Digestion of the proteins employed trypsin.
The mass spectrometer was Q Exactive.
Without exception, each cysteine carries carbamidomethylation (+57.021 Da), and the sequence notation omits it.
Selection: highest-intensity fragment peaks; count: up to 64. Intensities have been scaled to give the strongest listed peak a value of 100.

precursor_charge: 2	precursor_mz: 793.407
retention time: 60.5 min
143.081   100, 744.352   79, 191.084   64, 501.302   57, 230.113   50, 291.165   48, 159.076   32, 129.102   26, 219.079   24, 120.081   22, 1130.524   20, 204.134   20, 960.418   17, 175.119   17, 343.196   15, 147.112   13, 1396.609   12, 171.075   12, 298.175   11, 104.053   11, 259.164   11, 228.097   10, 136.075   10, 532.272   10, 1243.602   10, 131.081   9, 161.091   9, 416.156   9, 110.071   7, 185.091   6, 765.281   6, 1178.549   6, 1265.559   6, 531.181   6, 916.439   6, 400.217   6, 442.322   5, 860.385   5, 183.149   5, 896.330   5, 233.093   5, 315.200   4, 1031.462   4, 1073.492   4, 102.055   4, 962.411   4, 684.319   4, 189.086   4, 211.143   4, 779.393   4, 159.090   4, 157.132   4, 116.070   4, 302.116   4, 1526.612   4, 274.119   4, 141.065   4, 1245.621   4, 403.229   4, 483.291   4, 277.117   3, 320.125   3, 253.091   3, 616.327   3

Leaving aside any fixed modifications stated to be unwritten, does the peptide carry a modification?
No modifications to list.

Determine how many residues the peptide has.
It has 15 residues.

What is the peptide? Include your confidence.
SAALLGITDPDEIDR
Probability correct: 99%
Other possibilities: none in contention

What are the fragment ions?
y6 744.352
b3 230.113
b2 159.076
y10 1130.524
y8 960.418
y1 175.119
b4 343.196
y4 532.272
y11 1243.602
a2 131.081
a4 315.200
y9 1073.492
immonium E 102.055
b2-18 141.065
y3 403.229
Probably mixed in: SMTSGTGSFEMSFDHYDPISGK, charge 3, m/z 794.34; its peaks: y1 147.112, y2 204.134, b2 219.079, y3 291.165, b3 320.125, y5 501.302, y6 616.327, y7 779.393, y10 1178.549, y12 1396.609